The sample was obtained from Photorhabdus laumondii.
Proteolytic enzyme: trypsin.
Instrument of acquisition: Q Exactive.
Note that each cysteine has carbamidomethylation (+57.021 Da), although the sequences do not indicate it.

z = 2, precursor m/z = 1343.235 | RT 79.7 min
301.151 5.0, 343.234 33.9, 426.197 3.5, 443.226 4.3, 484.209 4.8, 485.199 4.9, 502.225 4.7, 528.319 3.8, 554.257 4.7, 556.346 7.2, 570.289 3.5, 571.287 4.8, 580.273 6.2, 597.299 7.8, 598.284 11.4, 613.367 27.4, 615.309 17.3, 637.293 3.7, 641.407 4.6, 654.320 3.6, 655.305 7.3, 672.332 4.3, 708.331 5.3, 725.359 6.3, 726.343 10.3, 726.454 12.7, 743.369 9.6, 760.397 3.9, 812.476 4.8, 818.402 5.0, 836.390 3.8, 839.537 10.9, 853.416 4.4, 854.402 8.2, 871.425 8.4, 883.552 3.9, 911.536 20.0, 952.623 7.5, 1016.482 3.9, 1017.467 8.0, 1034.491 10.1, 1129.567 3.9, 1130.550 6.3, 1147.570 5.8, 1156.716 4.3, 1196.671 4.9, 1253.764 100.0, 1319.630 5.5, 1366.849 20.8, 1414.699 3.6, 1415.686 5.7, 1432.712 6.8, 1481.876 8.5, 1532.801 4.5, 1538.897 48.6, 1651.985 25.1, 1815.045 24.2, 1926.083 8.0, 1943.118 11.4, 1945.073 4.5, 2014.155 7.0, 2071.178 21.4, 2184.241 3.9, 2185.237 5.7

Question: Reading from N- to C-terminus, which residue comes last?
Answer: The residue is lysine (K).

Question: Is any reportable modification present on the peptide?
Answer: No modifications to list.

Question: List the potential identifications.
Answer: TAQSNLGAQYLGDIPGFLLLGGGVPVK
ID confidence: 99%

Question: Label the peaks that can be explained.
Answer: {"b(3)": 301.151, "y(3)": 343.234, "internal-QSNL": 443.226, "b(5)-H2O": 484.209, "b(5)-NH3": 485.199, "b(5)": 502.225, "internal-PGFLL": 528.319, "y(6)": 556.346, "b(6)-H2O": 597.299, "b(6)-NH3": 598.284, "y(7)": 613.367, "b(6)": 615.309, "internal-PGFLLL": 641.407, "b(7)-H2O": 654.320, "b(7)-NH3": 655.305, "b(7)": 672.332, "b(8)-H2O": 725.359, "b(8)-NH3": 726.343, "y(8)": 726.454, "b(8)": 743.369, "y(9)": 839.537, "b(9)-H2O": 853.416, "b(9)-NH3": 854.402, "b(9)": 871.425, "y(10)": 952.623, "b(10)-H2O": 1016.482, "b(10)-NH3": 1017.467, "b(10)": 1034.491, "b(11)-H2O": 1129.567, "b(11)-NH3": 1130.550, "b(11)": 1147.570, "y(12)": 1156.716, "y(13)": 1253.764, "b(13)": 1319.630, "y(14)": 1366.849, "b(14)-H2O": 1414.699, "b(14)-NH3": 1415.686, "b(14)": 1432.712, "y(15)": 1481.876, "y(16)": 1538.897, "y(17)": 1651.985, "y(18)": 1815.045, "y(19)-NH3": 1926.083, "y(19)": 1943.118, "y(20)": 2014.155, "y(21)": 2071.178, "y(22)": 2184.241, "y(22) isotope": 2185.237}

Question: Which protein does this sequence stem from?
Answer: Heme-binding protein (GPY51_12575, A0A6L9JT14), residues 101 to 127.

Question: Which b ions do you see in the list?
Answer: b3, b5, b6, b7, b8, b9, b10, b11, b13 and b14.